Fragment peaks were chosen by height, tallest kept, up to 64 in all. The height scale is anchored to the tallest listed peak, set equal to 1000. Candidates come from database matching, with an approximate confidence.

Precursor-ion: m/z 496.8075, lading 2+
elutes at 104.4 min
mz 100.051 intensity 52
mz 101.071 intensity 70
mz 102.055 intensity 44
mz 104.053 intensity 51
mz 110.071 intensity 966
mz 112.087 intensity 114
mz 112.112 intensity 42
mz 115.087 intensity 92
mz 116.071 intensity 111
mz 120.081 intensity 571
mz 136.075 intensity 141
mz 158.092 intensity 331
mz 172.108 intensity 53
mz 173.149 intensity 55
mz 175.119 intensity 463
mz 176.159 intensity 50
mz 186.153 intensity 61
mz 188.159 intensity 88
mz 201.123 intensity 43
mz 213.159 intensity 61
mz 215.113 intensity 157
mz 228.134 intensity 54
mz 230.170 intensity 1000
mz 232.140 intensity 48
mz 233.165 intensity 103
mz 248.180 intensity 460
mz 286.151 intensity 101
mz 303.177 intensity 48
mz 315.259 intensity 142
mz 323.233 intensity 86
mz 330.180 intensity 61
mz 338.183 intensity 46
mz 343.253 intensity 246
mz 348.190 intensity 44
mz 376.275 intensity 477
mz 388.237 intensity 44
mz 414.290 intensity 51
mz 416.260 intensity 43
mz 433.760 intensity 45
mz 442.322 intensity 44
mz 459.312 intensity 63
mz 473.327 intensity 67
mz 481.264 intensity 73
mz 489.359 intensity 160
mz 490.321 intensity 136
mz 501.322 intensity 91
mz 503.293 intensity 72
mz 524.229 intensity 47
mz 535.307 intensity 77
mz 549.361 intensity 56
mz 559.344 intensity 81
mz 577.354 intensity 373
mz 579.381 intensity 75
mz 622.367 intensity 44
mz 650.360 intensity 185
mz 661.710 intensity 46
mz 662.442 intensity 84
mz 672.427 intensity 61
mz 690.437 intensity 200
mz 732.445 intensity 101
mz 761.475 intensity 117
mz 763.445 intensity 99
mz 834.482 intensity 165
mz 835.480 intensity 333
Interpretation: [TMT6plex]-LFSLAGR (confidence 0.99)
Molecular formula: C43[13C]4H78N11[15N]O11
Share of listed intensity explained: 50%
Species: Mus musculus
Residues the ladder does not order: none
Annotation:
112.087 → Imm-R-17
120.081 → Imm-F
158.092 → y1-17
175.119 → y1
215.113 → y2-17
230.170 → intact tag
232.140 → y2
286.151 → y3-17
303.177 → y3
315.259 → a1
330.180 → internal-FSL-18
343.253 → b1
348.190 → internal-FSL
416.260 → y4
490.321 → b2
503.293 → y5
549.361 → a3
559.344 → b3-18
577.354 → b3
650.360 → y6
662.442 → a4
672.427 → b4-18
690.437 → b4
761.475 → b5

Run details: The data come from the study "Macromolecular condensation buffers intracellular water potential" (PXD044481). The specimen is from Mus musculus. Sample conditions: material: primary lung fibroblasts; tmt channels: control, hypoosmotic, hyperosmotic, low temperature, high temperature (duplicates) mixed in one run. Proteolytic enzyme: trypsin. Mass spectrometer: Q Exactive. Fragmentation method: HCD.